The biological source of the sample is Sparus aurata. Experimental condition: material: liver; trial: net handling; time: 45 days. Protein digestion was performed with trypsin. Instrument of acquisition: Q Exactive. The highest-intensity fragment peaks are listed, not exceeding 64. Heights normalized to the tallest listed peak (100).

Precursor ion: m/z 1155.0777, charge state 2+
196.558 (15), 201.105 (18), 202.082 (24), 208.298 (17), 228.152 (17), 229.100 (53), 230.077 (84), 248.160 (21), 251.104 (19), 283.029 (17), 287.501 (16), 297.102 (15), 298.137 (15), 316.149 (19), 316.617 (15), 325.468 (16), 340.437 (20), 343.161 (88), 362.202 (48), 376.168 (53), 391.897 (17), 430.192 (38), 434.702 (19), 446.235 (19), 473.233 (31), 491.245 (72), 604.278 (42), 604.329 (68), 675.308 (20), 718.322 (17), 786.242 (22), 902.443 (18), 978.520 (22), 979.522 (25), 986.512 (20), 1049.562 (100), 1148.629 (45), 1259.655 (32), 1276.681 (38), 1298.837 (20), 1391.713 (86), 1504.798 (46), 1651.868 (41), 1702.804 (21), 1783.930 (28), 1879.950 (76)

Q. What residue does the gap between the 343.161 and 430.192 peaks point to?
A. Measured gap 87.031 versus residue mass 87.032: a match to serine (S).

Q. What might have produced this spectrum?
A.
1. NDLSPMFLDQVANFIIENTK [almost certain, 99%]

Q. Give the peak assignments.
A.
248.160,y_2
362.202,y_3
491.245,y_4
604.329,y_5
978.520,y_8
1049.562,y_9
1148.629,y_10
1276.681,y_11
1391.713,y_12
1504.798,y_13
1651.868,y_14
1879.950,y_16
230.077,b_2
343.161,b_3
430.192,b_4
473.233,y_4-H2O
1259.655,y_11-NH3
202.082,a_2
201.105,int(PM-CO)
229.100,int(PM)
298.137,int(DLS-H2O)
316.149,int(DLS)
376.168,int(PMF)
604.278,int(PMFLD)
979.522,y_8 M+1

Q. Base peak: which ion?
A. The peak at m/z 1049.562 is y_9: the last 9 residues (ANFIIENTK), charge 1+.

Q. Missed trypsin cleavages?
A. None.